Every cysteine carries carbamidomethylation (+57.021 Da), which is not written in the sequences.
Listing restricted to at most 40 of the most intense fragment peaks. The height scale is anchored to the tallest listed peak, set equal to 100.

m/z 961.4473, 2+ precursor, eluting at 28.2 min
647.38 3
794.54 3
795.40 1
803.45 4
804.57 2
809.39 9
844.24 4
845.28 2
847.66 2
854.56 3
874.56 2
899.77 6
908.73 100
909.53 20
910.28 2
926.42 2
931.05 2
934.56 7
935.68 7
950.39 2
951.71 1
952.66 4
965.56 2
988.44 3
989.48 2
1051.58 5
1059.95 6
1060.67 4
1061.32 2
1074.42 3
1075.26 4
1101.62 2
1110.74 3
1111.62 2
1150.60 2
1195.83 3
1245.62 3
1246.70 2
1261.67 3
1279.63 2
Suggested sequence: TLNEGQEVTFDTEEGPR, 90%
Modified residues: none
Mass error: +5.2 ppm
Cleavages seen: 2 of 16
Species: Eubacterium limosum
Explained peaks: 1051.58 -> y9 | 803.45 -> y7 | 1261.67 -> y11-H2O | 1101.62 -> b10-H2O | 804.57 -> y7 13C

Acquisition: This sample is of Eubacterium limosum origin. The sample: strain: ATCC 8486; material: cells; medium: defined medium with 50 mM proline betaine; treatment: growth substrate proline betaine. Proteins were proteolysed with trypsin. Acquisition was done on Orbitrap Fusion. Low-resolution MS/MS; allow 0.5 m/z on fragment masses.